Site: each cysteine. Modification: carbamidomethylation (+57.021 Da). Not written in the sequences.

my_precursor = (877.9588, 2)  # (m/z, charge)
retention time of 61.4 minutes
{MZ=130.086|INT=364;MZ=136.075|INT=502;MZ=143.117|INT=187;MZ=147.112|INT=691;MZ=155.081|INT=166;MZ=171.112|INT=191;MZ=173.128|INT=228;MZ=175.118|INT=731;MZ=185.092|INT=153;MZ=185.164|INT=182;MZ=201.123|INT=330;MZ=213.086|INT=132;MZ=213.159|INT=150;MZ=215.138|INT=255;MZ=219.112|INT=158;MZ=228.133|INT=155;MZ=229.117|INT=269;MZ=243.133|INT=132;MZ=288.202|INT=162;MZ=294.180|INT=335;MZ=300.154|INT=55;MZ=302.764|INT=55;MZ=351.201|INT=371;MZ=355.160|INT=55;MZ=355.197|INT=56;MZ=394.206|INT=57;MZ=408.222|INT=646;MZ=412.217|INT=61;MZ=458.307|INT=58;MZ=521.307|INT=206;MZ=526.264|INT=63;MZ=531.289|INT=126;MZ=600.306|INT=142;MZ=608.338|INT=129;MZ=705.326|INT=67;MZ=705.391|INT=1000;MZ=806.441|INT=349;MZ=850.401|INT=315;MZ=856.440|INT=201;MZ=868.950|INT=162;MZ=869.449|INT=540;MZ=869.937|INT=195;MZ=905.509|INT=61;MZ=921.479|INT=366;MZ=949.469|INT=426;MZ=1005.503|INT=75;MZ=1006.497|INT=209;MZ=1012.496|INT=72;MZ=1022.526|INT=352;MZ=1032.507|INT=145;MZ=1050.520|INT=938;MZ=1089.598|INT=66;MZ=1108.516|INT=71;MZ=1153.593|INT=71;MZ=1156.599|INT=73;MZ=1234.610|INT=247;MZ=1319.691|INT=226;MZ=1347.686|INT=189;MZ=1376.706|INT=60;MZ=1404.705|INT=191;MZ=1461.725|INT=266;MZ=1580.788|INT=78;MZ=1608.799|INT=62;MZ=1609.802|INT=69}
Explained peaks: y1 (147.112), y2 (294.180), y3 (351.201), y4 (408.222), y5 (521.307), y6 (608.338), y7 (705.391), y8 (806.441), y9 (905.509), b5 (600.306), b7 (850.401), b8 (949.469), b9 (1050.520), b11 (1234.610), b12 (1347.686), b13 (1404.705), b14 (1461.725), b15 (1608.799), y1-NH3 (130.086), y15-H2O (1580.788), b9-H2O (1032.507), a8 (921.479), a9 (1022.526), a12 (1319.691), a13 (1376.706), precursor-H2O++ (868.950), precursor-NH3++ (869.449), int(LG-CO) (143.117), int(LG) (171.112), int(IS-CO) (173.128), int(PS) (185.092), int(IS) (201.123), int(TI) (215.138), int(LGG) (228.133), int(PSLG) (355.197), int(PSLGG) (412.217), Y immonium (136.075), b15 13C (1609.802)
Match: RDNTISYVTPSLGGFK
Reliability: almost certain, 99%
Alternative assignments: nothing close
Modifications: none
Elemental formula: C78H123N21O25
Monoisotopic mass: 1753.8999 Da
Error: +1.8 ppm
Share of listed intensity explained: 75%
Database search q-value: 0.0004
Observed mass: 1753.903 Da
Stretches of unproven order: R1-I5, S6-Y7

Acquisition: Protease: trypsin. Data were collected on Q Exactive.